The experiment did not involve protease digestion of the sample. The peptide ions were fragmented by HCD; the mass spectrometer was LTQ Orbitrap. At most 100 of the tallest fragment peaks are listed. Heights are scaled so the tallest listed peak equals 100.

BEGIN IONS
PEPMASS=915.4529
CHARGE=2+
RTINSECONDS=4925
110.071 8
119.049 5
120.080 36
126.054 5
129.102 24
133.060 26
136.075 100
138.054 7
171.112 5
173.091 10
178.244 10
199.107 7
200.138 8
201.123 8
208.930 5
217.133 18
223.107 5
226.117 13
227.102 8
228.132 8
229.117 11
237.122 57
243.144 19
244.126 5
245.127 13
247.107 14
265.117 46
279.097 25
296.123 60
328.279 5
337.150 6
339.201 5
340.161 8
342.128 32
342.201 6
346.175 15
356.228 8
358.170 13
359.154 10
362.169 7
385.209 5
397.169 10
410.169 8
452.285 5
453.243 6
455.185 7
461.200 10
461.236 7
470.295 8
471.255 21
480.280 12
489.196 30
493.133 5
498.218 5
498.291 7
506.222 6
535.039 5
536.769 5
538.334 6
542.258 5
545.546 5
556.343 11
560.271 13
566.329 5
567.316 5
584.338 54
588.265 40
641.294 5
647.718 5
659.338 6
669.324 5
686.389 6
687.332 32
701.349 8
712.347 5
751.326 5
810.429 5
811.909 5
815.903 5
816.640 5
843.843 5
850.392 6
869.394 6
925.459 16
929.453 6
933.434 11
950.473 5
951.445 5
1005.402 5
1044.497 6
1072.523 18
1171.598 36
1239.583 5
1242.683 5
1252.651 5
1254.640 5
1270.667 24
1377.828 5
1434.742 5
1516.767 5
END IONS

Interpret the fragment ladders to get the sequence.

The uncharged mass of the precursor at m/z 915.4529 (2+) is 1828.891 Da.

Reading the y ions from the C-terminus, with water plus a proton (19.018) as the start:
y1 133.060: +114.042 = N
y2 296.123: +163.063 = Y
y3 397.169: +101.046 = T
Remainder from the last y ion to MH+: 1432.73 = unidentified residues

b series, N-terminal end first, starting from the mass of a proton (1.007):
b2 243.144: +242.137 = a gap (could be E + L/I, or K + N, in either order)
b3 358.170: +115.026 = D
b4 471.255: +113.085 = L/I
b5 584.338: +113.083 = L/I
b7 810.429: +226.091 = a gap (could be E + P, in either order)
b8 925.459: +115.030 = D
b9 1072.523: +147.064 = F
b10 1171.598: +99.075 = V
b11 1270.667: +99.069 = V

Between the cleavages of b 1270.667 and y 397.169, by the precursor mass: 163.07 = Y

Partial sequence: [gap 242.137]DLL[gap 226.091]DFVVYTYN. Each L may be isoleucine.

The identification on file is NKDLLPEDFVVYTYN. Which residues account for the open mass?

NK accounts for the 242.137 gap (calc. 242.138).
PE accounts for the 226.091 gap (calc. 226.095).
Its calculated mass is 1828.888 Da, and the precursor gives 1828.891.

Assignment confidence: secure
Peak identities: 120.080 imm. F, 133.060 y1, 136.075 imm. Y, 199.107 int PE-CO, 201.123 int DL-CO, 226.117 b2-NH3, 227.102 int PE, 229.117 int DL, 237.122 int YT-CO, 243.144 b2, 244.126 int KD, 247.107 int YT-H2O, 265.117 int YT, 279.097 y2-NH3, 296.123 y2, 340.161 b3-H2O, 342.128 int PED, 342.201 int DLL, 358.170 b3, 362.169 int DFV, 397.169 y3, 453.243 b4-H2O, 461.236 int DFVV, 470.295 int KDLL, 471.255 b4, 489.196 int PEDF, 536.769 b9^2, 556.343 a5, 566.329 b5-H2O, 567.316 b5-NH3, 584.338 b5, 588.265 int PEDFV, 641.294 y5-H2O, 687.332 int PEDFVV, 810.429 b7, 925.459 b8, 1072.523 b9, 1171.598 b10, 1252.651 b11-H2O, 1270.667 b11, 1516.767 b13-H2O